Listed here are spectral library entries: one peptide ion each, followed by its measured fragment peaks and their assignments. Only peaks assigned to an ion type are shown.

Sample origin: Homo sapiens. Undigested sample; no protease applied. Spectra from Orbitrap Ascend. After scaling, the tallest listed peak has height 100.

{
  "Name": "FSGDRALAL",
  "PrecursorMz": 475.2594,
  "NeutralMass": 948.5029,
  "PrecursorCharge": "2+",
  "moz": [120.081, 132.102, 203.139, 207.113, 634.293, 715.411, 719.384, 747.381, 790.418, 802.443, 818.414],
  "i": [100, 25, 19, 33, 9, 95, 35, 31, 6, 88, 37],
  "annotation": ["imm F", "y1", "y2", "a2", "b6", "y7", "a7", "b7", "a8", "y8", "b8"]
}
Confidence in the match: 0.99

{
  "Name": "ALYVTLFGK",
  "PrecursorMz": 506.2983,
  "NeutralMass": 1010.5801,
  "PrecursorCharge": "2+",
  "moz": [120.081, 129.102, 136.076, 157.134, 185.129, 204.134, 348.195, 351.203, 419.230, 565.336, 664.405, 827.466],
  "i": [49, 16, 40, 38, 5, 9, 6, 22, 10, 36, 32, 100],
  "annotation": ["imm F", "y1-H2O", "imm Y", "a2", "b2", "y2", "b3", "y3", "TLFG internal", "y5", "y6", "y7"]
}
Confidence in the match: 0.99

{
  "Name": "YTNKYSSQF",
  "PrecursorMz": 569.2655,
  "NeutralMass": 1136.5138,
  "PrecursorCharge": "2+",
  "moz": [120.081, 136.076, 166.087, 216.098, 237.124, 251.103, 265.119, 276.135, 277.118, 344.194, 406.210, 466.196, 507.258, 652.310, 670.323, 739.347, 757.353, 826.374, 844.383, 856.388, 873.412, 957.432, 972.447, 974.462],
  "i": [35, 100, 19, 8, 34, 5, 10, 10, 11, 5, 6, 5, 12, 5, 8, 5, 11, 12, 7, 19, 40, 14, 13, 13],
  "annotation": ["imm F", "imm Y", "y1", "TN internal", "a2", "YS internal", "b2", "y2-H2O", "y2-NH3", "TNK internal", "NKY internal", "YSSQ internal", "b4", "b5-H2O", "b5", "b6-H2O", "b6", "b7-H2O", "b7", "y7-NH3", "y7", "y8-NH3", "b8", "y8"]
}
Confidence in the match: 0.99

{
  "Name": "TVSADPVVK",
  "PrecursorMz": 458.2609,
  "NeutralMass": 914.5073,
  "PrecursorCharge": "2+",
  "moz": [147.113, 169.134, 173.129, 197.129, 201.124, 246.181, 274.103, 296.197, 312.156, 371.156, 442.303, 557.330, 628.367, 697.387, 715.399, 814.470],
  "i": [1, 3, 77, 2, 10, 5, 2, 3, 1, 3, 35, 3, 5, 1, 100, 2],
  "annotation": ["y1", "PV-CO internal", "a2", "PV internal", "b2", "y2", "SAD internal", "PVV internal", "DPV internal", "SADP internal", "y4", "y5", "y6", "y7-H2O", "y7", "y8"]
}
Confidence in the match: 0.99

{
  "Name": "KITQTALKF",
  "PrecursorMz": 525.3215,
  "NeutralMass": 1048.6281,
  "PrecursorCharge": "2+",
  "moz": [120.081, 166.087, 242.187, 294.181, 402.200, 407.266, 579.355, 643.380, 728.469, 738.449, 739.436, 756.462, 808.458, 884.562, 921.537, 1049.638],
  "i": [14, 8, 6, 10, 3, 2, 2, 9, 4, 6, 6, 29, 26, 3, 8, 100],
  "annotation": ["imm F", "y1", "b2", "y2", "TQTA internal", "y3", "y5", "b6", "a7", "b7-H2O", "b7-NH3", "b7", "y7", "b8", "y8", "precursor"]
}
Confidence in the match: 0.99